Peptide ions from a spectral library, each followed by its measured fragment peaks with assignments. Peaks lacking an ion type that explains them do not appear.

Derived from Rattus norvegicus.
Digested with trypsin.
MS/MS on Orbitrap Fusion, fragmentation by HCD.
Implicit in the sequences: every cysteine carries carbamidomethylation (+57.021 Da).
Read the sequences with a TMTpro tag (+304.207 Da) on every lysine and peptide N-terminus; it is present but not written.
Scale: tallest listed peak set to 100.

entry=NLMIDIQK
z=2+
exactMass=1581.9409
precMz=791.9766
mz,RA %,ion
305.214,81,tag ion
391.263,16,a1
419.257,100,b1
451.320,93,y1
504.346,33,a2
532.342,59,b2
562.352,13,y2-NH3
579.378,35,y2
635.387,10,a3
663.382,64,b3
692.463,41,y3
776.466,29,b4
807.490,25,y4
891.493,62,b5
920.572,11,y5
1004.577,13,b6
1132.637,9,b7
Posterior probability: 99%

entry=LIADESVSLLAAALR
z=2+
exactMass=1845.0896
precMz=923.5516
mz,RA %,ion
158.092,4,y1-NH3
175.119,35,y1
271.176,8,y2-NH3
305.214,34,tag ion
342.213,4,y3-NH3
359.240,6,y3
390.304,39,a1
418.298,100,b1
430.277,7,y4
501.314,9,y5
503.388,8,a2
531.383,39,b2
602.419,17,b3
614.398,6,y6
717.446,28,b4
727.482,4,y7
814.514,14,y8
846.489,14,b5
913.582,6,y9
914.545,8,precursor-H2O(2+)
915.512,6,b6-H2O
933.521,10,b6
1000.614,24,y10
1014.580,4,b7-H2O
1032.589,6,b7
1101.611,11,b8-H2O
1111.647,5,y11-H2O
1119.622,10,b8
1129.657,69,y11
1214.694,6,b9-H2O
1232.703,4,b9
1244.684,21,y12
1315.721,43,y13
1345.789,3,b10
1428.805,45,y14
Posterior probability: 99%

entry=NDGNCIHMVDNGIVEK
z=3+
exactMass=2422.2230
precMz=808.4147
mz,RA %,ion
241.112,3,internal-HM-CO
269.107,15,internal-HM
287.099,6,internal-DGN
305.214,12,tag ion
368.175,5,internal-HMV
386.167,3,internal-VDNG
419.257,13,b1
451.320,48,y1
483.202,7,internal-HMVD
534.284,21,b2
549.752,3,b7-NH3(2+)
558.265,100,b7(2+)
562.352,5,y2-H2O
580.362,41,y2
591.306,9,b3
623.785,25,b8(2+)
673.319,9,b9(2+)
679.431,45,y3
705.348,27,b4
730.834,9,b10(2+)
731.334,10,b10(2+) 13C
787.853,4,b11(2+)
788.355,5,b11(2+) 13C
792.515,8,y4
816.364,11,b12(2+)
816.865,14,b12(2+) 13C
837.383,13,a5
849.537,11,y5
865.379,61,b5
950.468,15,a6
961.437,3,b6-NH3
963.579,13,y6
978.463,61,b6
1078.606,13,y7
1087.527,4,a7
1115.524,6,b7
1177.673,8,y8
1308.715,3,y9
Posterior probability: 99%